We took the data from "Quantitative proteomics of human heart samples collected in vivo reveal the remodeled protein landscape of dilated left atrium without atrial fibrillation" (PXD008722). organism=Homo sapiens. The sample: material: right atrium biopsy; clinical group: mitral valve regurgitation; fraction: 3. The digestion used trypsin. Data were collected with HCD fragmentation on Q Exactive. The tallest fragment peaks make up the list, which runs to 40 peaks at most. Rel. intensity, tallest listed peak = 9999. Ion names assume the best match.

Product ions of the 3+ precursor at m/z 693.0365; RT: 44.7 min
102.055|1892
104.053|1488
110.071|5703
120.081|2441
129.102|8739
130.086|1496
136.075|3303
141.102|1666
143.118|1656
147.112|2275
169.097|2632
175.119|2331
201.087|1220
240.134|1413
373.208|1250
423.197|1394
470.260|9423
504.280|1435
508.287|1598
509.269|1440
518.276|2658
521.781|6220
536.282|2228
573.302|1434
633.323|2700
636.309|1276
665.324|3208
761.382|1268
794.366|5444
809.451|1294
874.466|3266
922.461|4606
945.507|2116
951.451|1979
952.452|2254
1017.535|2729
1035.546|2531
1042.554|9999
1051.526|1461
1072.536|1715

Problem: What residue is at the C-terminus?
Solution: Lysine, written K.

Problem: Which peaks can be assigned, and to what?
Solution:
- 147.112: y1
- 373.208: y3
- 470.260: y4
- 633.323: y5
- 761.382: y6
- 874.466: y7
- 945.507: y8
- 1042.554: y9
- 521.781: y9^2
- 423.197: b4
- 536.282: b5
- 665.324: b6
- 794.366: b7
- 922.461: b8
- 1035.546: b9
- 518.276: b9^2
- 129.102: y1-H2O
- 130.086: y1-NH3
- 1017.535: b9-H2O
- 509.269: b9-H2O^2
- 143.118: a2
- 508.287: a5
- 141.102: internal PA-CO
- 169.097: internal PA
- 573.302: internal PALQY
- 102.055: Imm-E
- 110.071: Imm-H
- 136.075: Imm-Y

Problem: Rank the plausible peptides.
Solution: GLDHLEEKIPALQYPPEK
Certainty: high, 99%

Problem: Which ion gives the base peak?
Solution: The peak at m/z 1042.554 is y9: the last 9 residues (PALQYPPEK), charge 1+.

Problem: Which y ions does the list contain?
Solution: y1, y3, y4, y5, y6, y7, y8 and y9.

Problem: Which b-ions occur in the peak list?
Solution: b4, b5, b6, b7, b8 and b9.